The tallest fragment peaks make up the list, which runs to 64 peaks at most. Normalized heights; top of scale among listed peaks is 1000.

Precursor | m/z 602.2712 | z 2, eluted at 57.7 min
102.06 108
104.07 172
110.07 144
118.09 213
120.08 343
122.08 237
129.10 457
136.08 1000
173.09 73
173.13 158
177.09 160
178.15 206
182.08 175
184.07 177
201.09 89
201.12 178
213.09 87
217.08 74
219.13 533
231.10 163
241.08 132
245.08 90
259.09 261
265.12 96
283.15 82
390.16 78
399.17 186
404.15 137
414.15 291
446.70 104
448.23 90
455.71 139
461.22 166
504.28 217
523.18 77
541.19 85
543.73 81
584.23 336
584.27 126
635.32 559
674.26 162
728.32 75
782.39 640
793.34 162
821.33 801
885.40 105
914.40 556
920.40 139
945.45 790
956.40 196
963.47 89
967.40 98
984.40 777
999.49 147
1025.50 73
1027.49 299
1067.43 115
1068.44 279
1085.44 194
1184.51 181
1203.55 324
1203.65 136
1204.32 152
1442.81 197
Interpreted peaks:
  102.06 a_1
  118.09 y_1
  120.08 immonium F
  136.08 immonium Y
  201.12 y_2-H2O
  219.13 y_2
  231.10 a_2
  241.08 b_2-H2O
  259.09 b_2
  404.15 b_3-H2O
  504.28 y_4
  543.73 b_8^2
  635.32 y_5
  782.39 y_6
  945.45 y_7
  967.40 b_7-H2O
  1068.44 b_8-H2O
Peptide call: EEYFMRETV
Posterior probability: 99%
Mods: none; Molecular formula: C53H78N12O18S; Calculated mass: 1202.5278 Da; Bond coverage: 6 of 8; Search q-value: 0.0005; Organism: Homo sapiens; Measured neutral mass: 1202.528 Da; Stretches of unproven order: R6-E7

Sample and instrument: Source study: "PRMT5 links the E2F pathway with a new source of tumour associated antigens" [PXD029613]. The analysed material came from Homo sapiens. The sample: strain: HCT116; material: colon cancer cells. Sample preparation did not include digestion with a protease. MS used: Orbitrap Fusion Lumos.